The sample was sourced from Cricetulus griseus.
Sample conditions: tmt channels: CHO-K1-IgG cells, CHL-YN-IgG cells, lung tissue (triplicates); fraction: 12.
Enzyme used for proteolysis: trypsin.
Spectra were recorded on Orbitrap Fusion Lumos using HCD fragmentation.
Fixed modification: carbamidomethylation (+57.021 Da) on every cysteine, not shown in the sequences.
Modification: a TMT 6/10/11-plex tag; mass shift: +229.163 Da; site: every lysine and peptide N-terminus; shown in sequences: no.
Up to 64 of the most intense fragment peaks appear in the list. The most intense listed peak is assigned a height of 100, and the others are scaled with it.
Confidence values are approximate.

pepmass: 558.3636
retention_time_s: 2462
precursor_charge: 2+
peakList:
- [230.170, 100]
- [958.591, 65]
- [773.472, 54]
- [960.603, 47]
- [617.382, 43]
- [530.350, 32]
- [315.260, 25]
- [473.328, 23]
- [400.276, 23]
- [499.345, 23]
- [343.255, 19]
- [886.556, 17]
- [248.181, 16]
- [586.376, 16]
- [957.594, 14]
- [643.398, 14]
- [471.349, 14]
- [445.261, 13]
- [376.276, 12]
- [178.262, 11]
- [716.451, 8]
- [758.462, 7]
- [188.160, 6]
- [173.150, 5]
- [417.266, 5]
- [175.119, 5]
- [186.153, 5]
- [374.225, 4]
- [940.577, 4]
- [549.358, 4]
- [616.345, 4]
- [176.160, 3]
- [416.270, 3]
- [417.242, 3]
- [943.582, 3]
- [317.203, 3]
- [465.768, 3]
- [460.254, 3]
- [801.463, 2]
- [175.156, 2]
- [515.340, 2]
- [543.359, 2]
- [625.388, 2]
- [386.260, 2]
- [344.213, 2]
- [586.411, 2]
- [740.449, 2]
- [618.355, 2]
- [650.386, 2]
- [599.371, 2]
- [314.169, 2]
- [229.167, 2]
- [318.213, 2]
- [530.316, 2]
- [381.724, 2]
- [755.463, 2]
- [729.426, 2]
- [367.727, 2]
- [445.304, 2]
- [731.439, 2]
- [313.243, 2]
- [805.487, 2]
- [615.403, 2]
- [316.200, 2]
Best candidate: IGVSGPK
P(correct): 99%
Alternatives: none found
PTMs: only the fixed ones
Chemical formula: C45[13C]8H92N10[15N]2O13
Theoretical neutral mass: 1114.7116 Da
Bonds covered: 6 of 6
Neutral mass: 1114.713 Da
Marked peaks:
| m/z | ion |
|---|---|
| 230.170 | cleaved tag |
| 315.260 | a1 |
| 343.255 | b1 |
| 376.276 | y1 |
| 400.276 | b2 |
| 471.349 | a3 |
| 473.328 | y2 |
| 499.345 | b3 |
| 530.350 | y3 |
| 549.358 | precursor-H2O²⁺ |
| 586.376 | b4 |
| 599.371 | y4-H2O |
| 615.403 | a5 |
| 617.382 | y4 |
| 625.388 | b5-H2O |
| 643.398 | b5 |
| 716.451 | y5 |
| 740.449 | b6 |
| 755.463 | y6-H2O |
| 773.472 | y6 |